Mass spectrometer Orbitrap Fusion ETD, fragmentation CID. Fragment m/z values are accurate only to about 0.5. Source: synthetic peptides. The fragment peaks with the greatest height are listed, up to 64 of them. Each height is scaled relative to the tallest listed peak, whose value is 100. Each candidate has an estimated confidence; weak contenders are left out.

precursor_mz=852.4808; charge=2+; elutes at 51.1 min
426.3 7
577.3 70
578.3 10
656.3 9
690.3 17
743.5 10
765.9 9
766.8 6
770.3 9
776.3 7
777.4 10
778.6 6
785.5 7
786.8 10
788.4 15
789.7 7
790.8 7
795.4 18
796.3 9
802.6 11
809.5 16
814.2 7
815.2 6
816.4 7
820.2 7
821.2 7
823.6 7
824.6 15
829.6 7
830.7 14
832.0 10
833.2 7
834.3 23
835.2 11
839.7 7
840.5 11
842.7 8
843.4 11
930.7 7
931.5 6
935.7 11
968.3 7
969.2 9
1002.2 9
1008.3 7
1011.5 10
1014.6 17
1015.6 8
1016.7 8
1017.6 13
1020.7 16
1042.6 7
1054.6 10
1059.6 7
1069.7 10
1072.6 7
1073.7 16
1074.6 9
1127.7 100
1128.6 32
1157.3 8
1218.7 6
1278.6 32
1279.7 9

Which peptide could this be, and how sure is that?
IQLAPAVHLALPTC[+57.0215]SL, probability 0.99

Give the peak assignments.
  426.3 b4
  577.3 y5
  578.3 y5 isotope
  690.3 y6
  743.5 b14(2+)
  843.4 p-18(2+)
  1011.5 y9
  1014.6 b10
  1015.6 b10 isotope
  1127.7 b11
  1128.6 b11 isotope
  1278.6 y12
  1279.7 y12 isotope

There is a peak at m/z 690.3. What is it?
m/z 690.3 = y6; the last 6 residues (LPTCSL), charge 1+.

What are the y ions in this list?
y5, y6, y9 and y12.

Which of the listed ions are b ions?
b4, b10, b11 and b14.